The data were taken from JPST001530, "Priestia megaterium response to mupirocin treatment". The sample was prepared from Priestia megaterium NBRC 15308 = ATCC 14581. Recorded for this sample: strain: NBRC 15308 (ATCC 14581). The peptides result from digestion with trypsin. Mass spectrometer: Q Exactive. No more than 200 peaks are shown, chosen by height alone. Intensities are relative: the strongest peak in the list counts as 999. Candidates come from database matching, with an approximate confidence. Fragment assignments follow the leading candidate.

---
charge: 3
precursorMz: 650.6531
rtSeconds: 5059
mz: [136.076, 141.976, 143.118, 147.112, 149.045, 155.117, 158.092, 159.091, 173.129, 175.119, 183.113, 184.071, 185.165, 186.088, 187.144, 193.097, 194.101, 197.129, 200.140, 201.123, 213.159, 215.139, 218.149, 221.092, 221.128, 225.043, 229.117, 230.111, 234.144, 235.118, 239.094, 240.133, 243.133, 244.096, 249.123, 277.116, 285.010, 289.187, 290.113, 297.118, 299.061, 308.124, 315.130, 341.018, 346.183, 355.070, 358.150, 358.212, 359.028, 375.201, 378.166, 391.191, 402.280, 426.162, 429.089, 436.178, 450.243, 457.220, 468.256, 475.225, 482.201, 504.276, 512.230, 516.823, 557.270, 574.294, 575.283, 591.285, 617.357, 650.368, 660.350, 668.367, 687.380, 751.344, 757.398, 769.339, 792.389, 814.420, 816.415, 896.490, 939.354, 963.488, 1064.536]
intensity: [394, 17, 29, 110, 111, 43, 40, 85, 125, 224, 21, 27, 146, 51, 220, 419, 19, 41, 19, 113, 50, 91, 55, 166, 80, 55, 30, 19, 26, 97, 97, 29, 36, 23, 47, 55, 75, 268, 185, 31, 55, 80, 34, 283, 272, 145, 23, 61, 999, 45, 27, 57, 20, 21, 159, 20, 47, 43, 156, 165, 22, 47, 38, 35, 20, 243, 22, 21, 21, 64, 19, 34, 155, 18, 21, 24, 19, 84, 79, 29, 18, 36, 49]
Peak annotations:
* 158.09 = y1-NH3+
* 175.12 = y1+
* 187.14 = a2+
* 197.13 = b2-H2O+
* 215.14 = b2+
* 297.12 = internal-EGQ-H2O
* 315.13 = internal-EGQ
* 346.18 = y3+
* 378.17 = internal-TFE
* 457.22 = y4-H2O+
* 475.23 = y4+
* 512.23 = b5-H2O+
* 557.27 = y5-NH3+
* 574.29 = y5+
* 687.38 = y6+
* 769.34 = b7-H2O+
* 816.42 = y7+
* 963.49 = y8+
* 1064.54 = y9+
ID: TLEEGQEVTFEIVEGNR
Estimated confidence: near certain
Could also be: none in contention
Modified residues: none | Chemical formula: C83H132N22O32 | Theoretical neutral mass: 1948.9378 Da | Precursor mass error: -0.2 ppm | Share of listed intensity explained: 24% | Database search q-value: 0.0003 | Residues whose order the peaks leave open: T1-L2, E3-V8, G15-N16